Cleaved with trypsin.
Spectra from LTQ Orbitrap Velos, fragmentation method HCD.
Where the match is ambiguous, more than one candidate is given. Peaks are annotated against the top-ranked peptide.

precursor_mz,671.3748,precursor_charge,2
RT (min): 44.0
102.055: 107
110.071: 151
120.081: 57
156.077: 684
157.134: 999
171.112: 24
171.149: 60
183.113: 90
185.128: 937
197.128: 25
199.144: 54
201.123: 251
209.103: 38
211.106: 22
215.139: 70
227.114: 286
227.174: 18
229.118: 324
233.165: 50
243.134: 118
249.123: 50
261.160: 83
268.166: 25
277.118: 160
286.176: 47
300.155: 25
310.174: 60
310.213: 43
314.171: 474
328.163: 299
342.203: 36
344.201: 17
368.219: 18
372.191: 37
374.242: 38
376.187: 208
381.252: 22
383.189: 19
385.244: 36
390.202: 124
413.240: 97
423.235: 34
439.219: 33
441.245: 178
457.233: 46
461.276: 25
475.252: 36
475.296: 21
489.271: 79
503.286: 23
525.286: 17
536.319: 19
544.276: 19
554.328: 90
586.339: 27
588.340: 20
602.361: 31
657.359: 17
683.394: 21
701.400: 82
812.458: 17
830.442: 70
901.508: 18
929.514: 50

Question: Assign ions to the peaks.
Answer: y1 +H (156.077), y2 +A (227.114), y3 +T (328.163), y4 +L (441.245), y5 +L (554.328), y6 +F (701.400), y7 +E (830.442), y8 +V (929.514), b2 +AL (185.128), b3 +E (314.171), b4 +V (413.240), b8 (901.508), y2-H2O (209.103), y4-H2O (423.235), y5-H2O (536.319), y6-H2O (683.394), a2 (157.134), a3 (286.176), a4 (385.244), internal VV-CO (171.149), internal LT-H2O (197.128), internal VV (199.144), internal EV-CO (201.123), internal EV-H2O (211.106), internal LT (215.139), internal LL (227.174), internal EV (229.118), internal FL-CO (233.165), internal LE (243.134), internal EF-CO (249.123), internal FL (261.160), internal EF (277.118), internal LEV (342.203), internal EFL-H2O (372.191), internal FLL (374.242), internal VEF (376.187), internal EFL (390.202), internal EVVE (457.233), internal VVEF (475.252), internal VEFL (489.271), internal EFLL (503.286), immonium E (102.055), immonium H (110.071), immonium F (120.081)

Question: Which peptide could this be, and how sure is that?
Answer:
1. ALEVVEFLLTAH	99%

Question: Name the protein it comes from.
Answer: ATP-binding protein (JK351_12610, A0A8T5CEP5), residues 5 to 16 (shared; other genes: 1).

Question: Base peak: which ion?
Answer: The peak at m/z 157.134 is the ion a2, which here means the first 2 residues (AL), charge 1+, minus CO.

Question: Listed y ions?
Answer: y1, y2, y3, y4, y5, y6, y7 and y8.

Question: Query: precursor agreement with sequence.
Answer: Referenced to the computed m/z of 671.3743, the error is +0.8 ppm.